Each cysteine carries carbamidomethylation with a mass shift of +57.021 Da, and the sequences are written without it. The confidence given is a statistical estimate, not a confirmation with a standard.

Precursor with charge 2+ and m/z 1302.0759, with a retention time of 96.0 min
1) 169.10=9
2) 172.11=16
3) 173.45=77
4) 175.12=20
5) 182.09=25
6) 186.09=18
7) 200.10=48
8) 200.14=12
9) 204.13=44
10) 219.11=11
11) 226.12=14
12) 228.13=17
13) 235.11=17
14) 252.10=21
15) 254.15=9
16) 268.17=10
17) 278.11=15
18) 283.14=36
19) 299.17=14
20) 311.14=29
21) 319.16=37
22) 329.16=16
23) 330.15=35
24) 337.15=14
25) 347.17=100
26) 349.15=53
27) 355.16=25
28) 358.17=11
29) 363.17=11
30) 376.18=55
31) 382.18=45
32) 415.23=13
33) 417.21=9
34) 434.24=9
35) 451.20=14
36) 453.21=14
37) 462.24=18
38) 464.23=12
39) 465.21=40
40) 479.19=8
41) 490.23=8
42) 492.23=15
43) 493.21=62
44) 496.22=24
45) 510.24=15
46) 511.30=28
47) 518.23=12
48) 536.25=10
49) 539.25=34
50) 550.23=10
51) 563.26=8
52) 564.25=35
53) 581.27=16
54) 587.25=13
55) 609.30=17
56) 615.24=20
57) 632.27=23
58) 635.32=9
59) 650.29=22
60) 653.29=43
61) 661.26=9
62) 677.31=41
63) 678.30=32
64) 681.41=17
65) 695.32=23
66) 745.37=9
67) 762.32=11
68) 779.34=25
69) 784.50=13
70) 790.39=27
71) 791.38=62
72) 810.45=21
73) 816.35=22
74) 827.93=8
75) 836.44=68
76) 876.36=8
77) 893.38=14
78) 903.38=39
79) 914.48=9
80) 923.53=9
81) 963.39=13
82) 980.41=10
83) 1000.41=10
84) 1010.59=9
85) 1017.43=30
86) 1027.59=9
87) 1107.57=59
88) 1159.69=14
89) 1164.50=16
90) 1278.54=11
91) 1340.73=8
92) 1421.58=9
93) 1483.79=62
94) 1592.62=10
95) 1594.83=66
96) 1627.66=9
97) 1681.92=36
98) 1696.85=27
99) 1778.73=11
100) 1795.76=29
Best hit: QAFYANIPAGEYNFNSYNYGN[Deamidated]GK, probability 99%
Matched intensity: 59%; Cleavages seen: 17 of 22; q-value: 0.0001; Source protein: Autotransporter beta-domain protein (HMPREF0397_1159, D5RD74); Protein positions: 287-309
Ion assignments: internal PA (169.10), a2 (172.11), b2-H2O (182.09), internal AN (186.09), b2 (200.10), internal NI-CO (200.14), y2 (204.13), internal AF (219.11), internal PAG (226.12), internal NI (228.13), internal YA (235.11), internal YN (278.11), internal FY-CO (283.14), internal ANI (299.17), internal FY (311.14), y3 (319.16), b3-H2O (329.16), b3-NH3 (330.15), b3 (347.17), internal YAN (349.15), internal PAGE (355.16), y4-H2O (358.17), y4 (376.18), internal AFY (382.18), internal AFYA (453.21), internal YANI (462.24), internal NSYN (479.19), b4-H2O (492.23), b4-NH3 (493.21), internal FYAN (496.22), b4 (510.24), internal PAGEY (518.23), y5 (539.25), b5-H2O (563.26), b5-NH3 (564.25), b5 (581.27), internal PAGEYN (632.27), y6 (653.29), b6-H2O (677.31), b6-NH3 (678.30), b6 (695.32), b7-H2O (790.39), b7-NH3 (791.38), y7 (816.35), y8 (903.38), y9-NH3 (1000.41), y9 (1017.43), y10 (1164.50), y11 (1278.54), y14 (1627.66), y16-NH3 (1778.73), y16 (1795.76)

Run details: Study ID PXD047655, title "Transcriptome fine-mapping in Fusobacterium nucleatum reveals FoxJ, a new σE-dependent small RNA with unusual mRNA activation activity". Taxon: Fusobacterium nucleatum subsp. nucleatum ATCC 23726. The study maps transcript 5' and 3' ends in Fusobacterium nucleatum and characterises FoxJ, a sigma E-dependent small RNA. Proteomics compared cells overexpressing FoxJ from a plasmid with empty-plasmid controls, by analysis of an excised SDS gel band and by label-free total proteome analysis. Sample details: strain: ATCC 23726; material: cells; genome: NZ_CP028109.1. The digestion used trypsin. Setup: Orbitrap Fusion, HCD.